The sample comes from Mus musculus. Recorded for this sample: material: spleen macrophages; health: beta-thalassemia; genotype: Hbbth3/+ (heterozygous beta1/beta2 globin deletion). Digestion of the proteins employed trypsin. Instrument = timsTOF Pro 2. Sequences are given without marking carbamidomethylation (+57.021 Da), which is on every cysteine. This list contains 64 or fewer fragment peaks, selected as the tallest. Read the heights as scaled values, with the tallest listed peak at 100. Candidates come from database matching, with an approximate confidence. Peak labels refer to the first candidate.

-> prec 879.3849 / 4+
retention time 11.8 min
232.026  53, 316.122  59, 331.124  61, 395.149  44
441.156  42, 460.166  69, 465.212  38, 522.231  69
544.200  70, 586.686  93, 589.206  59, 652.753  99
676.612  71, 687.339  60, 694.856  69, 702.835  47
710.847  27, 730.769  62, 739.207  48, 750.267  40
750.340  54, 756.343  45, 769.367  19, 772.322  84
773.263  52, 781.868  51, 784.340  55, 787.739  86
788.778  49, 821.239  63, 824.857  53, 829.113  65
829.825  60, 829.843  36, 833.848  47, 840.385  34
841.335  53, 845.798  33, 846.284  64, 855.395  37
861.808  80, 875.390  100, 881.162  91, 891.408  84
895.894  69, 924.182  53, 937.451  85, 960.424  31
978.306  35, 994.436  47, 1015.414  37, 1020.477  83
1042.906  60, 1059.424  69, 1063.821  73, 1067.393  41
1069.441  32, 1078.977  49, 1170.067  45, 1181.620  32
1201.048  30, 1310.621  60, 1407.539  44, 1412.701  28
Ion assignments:
840.385: y8
937.451: y9 +P
331.124: b3 +SDQ
460.166: b4 +E
589.206: b5 +E
Best match: SDQEEAEGPQAEEDKPDGQAHETVPGPDSHTAR
Estimated confidence: about even, 60%
Measured neutral mass: 3513.510 Da